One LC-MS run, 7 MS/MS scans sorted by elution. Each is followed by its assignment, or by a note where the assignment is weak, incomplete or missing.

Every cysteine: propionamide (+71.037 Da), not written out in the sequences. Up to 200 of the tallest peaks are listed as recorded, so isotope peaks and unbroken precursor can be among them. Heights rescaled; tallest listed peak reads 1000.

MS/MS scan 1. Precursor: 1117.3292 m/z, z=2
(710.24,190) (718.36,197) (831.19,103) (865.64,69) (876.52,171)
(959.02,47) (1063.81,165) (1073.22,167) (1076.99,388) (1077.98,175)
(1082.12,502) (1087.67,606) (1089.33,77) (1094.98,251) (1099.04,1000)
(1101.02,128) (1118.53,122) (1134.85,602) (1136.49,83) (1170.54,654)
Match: unknown

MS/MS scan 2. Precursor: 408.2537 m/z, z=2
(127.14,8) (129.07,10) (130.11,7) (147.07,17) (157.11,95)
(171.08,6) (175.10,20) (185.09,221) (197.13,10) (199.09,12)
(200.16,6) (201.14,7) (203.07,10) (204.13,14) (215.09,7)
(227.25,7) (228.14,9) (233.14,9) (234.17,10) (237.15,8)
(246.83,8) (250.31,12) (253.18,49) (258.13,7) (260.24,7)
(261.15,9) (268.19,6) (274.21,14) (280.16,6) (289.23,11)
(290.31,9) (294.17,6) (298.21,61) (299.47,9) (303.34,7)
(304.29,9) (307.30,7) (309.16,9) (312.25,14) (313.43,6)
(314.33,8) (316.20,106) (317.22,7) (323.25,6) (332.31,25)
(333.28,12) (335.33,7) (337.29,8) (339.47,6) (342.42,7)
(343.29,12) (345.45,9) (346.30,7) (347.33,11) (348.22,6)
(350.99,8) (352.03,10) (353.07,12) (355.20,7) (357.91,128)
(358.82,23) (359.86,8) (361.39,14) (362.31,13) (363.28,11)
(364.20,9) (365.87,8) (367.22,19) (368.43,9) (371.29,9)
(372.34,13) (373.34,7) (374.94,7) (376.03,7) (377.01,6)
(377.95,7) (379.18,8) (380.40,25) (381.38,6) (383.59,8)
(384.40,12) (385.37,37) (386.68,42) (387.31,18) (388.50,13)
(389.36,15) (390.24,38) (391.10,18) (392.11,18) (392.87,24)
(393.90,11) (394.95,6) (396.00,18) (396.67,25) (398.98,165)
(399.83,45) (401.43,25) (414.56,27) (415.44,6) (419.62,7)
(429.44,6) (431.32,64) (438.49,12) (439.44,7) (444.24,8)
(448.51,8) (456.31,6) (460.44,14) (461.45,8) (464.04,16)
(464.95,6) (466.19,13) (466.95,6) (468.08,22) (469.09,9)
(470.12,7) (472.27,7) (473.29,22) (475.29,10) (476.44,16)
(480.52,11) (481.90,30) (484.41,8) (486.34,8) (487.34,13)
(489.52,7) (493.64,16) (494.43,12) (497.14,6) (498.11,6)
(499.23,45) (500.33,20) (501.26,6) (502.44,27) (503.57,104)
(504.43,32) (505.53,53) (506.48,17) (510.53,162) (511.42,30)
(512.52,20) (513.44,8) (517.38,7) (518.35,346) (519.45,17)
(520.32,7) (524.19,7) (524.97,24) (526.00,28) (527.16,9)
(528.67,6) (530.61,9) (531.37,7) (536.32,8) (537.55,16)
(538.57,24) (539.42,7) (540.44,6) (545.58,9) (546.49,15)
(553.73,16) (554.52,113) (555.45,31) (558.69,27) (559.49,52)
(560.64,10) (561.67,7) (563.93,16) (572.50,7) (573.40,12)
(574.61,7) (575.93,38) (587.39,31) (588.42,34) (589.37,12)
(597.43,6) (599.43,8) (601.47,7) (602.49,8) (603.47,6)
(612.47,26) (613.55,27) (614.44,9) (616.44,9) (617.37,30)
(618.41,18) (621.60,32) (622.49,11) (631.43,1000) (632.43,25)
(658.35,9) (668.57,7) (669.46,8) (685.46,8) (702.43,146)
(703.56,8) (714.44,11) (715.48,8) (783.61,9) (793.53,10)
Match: none found

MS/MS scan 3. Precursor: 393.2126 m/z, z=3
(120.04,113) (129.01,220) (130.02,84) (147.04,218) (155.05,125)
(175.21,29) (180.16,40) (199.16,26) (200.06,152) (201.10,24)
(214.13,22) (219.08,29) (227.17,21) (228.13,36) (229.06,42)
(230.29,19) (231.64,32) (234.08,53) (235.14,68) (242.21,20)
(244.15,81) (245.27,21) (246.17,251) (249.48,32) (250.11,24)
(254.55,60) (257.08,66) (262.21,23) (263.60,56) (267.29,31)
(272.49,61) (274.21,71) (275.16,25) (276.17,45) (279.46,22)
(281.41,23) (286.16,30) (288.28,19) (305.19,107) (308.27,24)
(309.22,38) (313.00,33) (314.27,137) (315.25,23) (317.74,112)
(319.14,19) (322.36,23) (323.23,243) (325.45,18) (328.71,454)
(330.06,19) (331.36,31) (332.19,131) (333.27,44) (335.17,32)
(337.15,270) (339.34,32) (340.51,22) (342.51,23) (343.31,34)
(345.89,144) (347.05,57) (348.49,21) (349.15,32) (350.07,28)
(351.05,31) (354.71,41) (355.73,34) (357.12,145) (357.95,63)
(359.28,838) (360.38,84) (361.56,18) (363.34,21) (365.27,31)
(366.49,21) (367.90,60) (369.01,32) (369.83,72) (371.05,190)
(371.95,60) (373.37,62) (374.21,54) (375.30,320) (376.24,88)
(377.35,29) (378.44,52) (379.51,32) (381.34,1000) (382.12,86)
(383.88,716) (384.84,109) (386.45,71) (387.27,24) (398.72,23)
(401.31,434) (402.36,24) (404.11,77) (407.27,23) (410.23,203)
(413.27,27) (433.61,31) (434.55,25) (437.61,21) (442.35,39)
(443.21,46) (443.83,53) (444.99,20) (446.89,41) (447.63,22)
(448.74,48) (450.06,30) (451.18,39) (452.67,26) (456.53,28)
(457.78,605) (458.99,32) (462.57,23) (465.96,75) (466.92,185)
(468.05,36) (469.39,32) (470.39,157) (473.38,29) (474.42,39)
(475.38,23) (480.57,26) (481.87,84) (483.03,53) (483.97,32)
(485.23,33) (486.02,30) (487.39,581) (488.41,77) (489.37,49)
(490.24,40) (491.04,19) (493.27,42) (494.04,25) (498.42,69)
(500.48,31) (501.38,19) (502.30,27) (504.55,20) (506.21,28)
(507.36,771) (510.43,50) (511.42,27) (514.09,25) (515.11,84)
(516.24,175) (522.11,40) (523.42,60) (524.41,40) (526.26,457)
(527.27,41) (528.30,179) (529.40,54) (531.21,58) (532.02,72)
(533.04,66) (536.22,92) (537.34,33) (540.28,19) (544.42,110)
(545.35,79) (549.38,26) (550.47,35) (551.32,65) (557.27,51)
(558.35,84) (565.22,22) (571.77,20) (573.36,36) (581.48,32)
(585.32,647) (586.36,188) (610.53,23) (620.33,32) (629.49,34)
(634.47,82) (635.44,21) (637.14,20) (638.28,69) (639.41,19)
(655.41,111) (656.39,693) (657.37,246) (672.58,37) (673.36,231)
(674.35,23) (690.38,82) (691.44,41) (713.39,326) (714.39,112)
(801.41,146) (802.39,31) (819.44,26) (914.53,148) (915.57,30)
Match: EREEFQIVK
Estimated confidence: high
Annotation: 359.28 = y3 | 507.36 = b8-H2O++ | 457.78 = b7-H2O++ | 487.39 = y4 | 401.31 = b6-H2O++ | 246.17 = y2 | 129.01 = y1-H2O | 147.04 = y1 | 410.23 = b6++ | 466.92 = b7++ | 120.04 = imm F | 317.74 = y5++ | 544.42 = b4 | 360.38 = y3 iso1 | 634.47 = y5 | 244.15 = y4++ | 488.41 = y4 iso1 | 286.16 = b2 | 819.44 = b6 | 635.44 = y5 iso1

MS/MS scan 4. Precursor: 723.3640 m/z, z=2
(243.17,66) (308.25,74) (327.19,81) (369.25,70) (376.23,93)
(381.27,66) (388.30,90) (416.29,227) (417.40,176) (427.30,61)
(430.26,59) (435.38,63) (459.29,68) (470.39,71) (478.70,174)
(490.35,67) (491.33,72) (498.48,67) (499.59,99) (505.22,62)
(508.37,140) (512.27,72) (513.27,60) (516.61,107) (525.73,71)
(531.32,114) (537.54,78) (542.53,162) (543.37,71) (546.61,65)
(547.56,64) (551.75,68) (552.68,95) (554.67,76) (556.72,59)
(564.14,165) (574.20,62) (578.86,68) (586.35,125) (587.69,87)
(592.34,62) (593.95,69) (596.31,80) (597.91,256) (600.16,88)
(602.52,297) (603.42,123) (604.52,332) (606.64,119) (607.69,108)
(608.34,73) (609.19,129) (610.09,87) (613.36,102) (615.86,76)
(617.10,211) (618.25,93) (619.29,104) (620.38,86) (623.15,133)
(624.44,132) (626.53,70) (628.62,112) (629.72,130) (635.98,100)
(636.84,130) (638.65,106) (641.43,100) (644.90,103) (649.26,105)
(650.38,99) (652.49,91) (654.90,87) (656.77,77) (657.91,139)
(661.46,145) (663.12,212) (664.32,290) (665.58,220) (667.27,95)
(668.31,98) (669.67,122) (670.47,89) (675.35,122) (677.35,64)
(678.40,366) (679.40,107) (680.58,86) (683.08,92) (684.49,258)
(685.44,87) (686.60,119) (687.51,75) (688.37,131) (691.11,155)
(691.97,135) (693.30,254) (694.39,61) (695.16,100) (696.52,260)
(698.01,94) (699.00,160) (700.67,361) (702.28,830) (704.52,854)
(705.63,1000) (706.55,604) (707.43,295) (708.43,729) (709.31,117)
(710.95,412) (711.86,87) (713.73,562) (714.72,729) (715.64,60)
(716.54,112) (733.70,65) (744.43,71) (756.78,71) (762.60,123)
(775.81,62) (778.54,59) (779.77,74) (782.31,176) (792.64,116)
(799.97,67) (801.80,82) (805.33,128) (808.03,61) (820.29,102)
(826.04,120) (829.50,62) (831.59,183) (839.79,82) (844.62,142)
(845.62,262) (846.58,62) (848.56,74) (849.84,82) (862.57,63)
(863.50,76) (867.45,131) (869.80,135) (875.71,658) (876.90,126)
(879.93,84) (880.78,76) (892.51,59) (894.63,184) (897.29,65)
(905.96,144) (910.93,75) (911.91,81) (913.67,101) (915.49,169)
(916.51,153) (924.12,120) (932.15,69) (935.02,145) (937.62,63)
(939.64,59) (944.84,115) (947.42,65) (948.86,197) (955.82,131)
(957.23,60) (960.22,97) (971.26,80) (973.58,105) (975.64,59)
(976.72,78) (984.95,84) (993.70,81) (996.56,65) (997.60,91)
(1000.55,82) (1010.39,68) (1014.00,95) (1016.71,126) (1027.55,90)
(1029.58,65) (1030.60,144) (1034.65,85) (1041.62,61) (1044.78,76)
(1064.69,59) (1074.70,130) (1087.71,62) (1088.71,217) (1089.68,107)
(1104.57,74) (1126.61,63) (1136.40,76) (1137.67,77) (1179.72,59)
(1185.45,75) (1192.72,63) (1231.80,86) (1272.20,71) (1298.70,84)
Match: unidentified

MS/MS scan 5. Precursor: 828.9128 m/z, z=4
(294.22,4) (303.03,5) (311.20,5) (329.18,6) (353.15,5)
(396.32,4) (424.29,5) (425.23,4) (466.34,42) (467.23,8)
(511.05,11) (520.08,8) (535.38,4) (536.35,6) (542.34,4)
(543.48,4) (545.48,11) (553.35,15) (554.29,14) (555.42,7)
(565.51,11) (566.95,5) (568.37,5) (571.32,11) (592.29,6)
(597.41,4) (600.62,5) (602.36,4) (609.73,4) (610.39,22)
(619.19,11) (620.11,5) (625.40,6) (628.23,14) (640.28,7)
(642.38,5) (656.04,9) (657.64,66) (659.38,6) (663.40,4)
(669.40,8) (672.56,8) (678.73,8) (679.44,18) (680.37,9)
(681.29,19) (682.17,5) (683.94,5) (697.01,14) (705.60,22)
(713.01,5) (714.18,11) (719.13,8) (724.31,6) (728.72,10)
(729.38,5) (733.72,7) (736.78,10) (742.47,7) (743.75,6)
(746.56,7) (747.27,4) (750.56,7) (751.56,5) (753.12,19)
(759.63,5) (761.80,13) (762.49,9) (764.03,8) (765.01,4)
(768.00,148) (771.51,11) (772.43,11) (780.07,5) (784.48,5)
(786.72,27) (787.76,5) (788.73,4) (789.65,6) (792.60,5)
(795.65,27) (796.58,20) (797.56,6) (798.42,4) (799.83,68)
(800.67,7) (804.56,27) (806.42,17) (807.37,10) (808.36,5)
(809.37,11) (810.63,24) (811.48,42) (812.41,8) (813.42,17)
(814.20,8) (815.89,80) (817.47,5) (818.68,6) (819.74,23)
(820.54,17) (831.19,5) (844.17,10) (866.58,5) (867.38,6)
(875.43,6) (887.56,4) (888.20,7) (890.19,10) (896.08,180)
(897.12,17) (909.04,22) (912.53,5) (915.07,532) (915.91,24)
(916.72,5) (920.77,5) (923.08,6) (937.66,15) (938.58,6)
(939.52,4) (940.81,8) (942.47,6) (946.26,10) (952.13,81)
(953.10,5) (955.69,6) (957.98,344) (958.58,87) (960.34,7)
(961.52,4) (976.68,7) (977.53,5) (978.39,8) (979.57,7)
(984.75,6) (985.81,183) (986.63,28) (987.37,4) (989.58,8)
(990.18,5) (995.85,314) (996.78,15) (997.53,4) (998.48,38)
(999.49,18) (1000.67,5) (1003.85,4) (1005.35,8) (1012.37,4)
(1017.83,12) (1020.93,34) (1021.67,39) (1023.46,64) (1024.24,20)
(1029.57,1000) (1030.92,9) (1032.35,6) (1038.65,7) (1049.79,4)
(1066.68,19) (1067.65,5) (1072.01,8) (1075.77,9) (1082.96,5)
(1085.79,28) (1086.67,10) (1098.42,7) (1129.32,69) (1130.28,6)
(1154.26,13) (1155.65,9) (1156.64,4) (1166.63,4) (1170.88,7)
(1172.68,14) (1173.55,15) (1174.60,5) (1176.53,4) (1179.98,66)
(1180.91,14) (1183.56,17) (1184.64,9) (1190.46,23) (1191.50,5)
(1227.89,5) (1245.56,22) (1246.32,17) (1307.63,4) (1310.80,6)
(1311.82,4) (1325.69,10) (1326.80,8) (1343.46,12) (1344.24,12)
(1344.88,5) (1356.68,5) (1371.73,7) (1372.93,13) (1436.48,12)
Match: VQTLEGPVMTSEAPVSFEKESSGATAATMTKK
Estimated confidence: fairly high
Annotation: 1029.57 = y30+++ | 915.07 = y27+++ | 957.98 = y28+++ | 995.85 = y29+++ | 985.81 = y19++ | 896.08 = y26+++ | 952.13 = b18++ | 1129.32 = y22++ | 657.64 = y19+++ | 1020.93 = y20++ | 1085.79 = y21++ | 610.39 = b6-H2O | 1245.56 = y24++

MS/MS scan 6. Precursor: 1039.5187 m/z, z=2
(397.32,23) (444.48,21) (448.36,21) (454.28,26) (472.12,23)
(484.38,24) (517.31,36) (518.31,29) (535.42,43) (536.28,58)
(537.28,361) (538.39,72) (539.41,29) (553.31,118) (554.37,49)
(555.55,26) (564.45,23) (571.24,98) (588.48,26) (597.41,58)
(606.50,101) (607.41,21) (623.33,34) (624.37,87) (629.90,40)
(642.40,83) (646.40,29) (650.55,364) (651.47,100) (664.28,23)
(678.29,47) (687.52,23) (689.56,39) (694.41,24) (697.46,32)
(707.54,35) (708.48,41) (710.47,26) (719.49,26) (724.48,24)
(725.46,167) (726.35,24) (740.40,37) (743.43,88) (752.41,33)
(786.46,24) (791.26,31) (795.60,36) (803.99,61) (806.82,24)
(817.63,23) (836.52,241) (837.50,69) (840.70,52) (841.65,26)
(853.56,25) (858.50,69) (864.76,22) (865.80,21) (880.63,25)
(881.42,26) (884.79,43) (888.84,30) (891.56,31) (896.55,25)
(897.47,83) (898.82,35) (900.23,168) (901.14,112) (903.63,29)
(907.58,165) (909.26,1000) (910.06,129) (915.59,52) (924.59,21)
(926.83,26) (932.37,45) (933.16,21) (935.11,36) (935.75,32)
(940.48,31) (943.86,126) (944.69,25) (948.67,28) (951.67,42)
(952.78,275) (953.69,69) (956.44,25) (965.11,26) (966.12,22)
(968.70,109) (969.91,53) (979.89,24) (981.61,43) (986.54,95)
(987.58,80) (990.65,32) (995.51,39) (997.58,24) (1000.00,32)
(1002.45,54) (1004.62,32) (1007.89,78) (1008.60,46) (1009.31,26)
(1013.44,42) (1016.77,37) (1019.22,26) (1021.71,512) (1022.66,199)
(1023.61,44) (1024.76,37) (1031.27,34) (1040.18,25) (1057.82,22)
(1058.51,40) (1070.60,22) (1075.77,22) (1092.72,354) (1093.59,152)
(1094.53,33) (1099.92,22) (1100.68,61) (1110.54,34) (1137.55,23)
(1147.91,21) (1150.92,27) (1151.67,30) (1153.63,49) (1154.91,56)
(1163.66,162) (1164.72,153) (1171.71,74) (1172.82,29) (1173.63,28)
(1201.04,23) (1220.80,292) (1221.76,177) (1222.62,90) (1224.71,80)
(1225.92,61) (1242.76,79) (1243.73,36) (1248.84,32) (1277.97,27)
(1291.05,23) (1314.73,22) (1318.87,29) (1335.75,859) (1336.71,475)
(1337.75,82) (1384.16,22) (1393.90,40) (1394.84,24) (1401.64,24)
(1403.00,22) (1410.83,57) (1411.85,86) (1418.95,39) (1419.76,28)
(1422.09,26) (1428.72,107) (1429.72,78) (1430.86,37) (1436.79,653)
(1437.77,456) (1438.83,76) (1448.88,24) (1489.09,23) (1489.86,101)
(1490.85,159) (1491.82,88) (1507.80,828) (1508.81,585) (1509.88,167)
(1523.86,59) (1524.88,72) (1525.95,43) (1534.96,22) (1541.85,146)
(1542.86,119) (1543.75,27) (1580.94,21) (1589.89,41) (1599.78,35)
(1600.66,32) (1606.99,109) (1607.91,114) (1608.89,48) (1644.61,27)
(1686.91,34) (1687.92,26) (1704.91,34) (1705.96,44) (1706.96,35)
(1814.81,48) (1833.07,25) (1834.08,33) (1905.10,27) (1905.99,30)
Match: no reliable match

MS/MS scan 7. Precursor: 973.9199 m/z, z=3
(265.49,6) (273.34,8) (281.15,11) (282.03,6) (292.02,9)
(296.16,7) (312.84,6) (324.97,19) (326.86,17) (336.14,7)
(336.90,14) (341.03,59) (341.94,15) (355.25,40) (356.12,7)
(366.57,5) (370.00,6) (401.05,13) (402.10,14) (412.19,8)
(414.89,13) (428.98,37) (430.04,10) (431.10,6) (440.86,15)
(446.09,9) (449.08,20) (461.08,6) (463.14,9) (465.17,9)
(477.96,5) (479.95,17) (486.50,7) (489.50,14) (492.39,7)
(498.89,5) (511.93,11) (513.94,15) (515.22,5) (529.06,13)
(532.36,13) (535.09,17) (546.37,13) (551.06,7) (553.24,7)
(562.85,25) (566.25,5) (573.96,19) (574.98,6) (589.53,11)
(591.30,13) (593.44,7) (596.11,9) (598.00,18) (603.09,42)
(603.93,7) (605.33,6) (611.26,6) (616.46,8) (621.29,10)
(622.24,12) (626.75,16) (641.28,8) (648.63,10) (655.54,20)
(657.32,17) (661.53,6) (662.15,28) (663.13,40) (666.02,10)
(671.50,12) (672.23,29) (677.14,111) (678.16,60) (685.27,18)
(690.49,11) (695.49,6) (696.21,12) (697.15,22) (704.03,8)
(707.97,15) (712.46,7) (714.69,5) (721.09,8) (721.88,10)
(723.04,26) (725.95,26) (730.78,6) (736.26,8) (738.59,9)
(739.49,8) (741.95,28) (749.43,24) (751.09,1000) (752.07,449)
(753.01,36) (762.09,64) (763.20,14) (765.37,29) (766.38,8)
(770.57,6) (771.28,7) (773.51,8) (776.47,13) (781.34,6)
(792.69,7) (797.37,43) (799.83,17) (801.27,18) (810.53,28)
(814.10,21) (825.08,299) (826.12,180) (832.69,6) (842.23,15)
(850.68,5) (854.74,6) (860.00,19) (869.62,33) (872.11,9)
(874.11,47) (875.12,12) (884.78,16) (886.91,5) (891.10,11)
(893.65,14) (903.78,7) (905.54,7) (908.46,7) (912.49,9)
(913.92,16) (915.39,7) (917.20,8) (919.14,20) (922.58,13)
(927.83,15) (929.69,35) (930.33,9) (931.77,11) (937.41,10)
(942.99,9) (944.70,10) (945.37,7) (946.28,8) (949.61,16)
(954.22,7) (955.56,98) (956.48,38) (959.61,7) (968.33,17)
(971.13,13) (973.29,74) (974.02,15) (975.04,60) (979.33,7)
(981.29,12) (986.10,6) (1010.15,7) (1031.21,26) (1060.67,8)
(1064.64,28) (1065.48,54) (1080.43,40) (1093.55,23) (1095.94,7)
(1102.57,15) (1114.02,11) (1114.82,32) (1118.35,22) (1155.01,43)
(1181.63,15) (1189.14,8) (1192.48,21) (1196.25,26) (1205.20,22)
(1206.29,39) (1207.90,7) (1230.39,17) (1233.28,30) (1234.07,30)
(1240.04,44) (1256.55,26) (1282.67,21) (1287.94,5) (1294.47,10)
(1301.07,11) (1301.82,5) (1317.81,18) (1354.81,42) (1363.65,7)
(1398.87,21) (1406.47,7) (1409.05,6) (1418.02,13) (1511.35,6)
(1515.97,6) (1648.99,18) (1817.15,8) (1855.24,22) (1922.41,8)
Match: no confident match

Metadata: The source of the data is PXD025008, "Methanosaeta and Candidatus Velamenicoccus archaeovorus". Sample conditions: run type: fraction series; organism: Methanosaeta and Candidatus Velamenicoccus archaeovorus (enrichment culture); material: cells; medium: methanogenic medium with limonene as carbon source; extract: 10 000 S pellet (10kS cells); fraction: gel slice 10. The digest was prepared with trypsin. Instrument = LTQ Orbitrap Velos; fragmentation = CID. The fragment scans are low resolution (about ±0.5 m/z).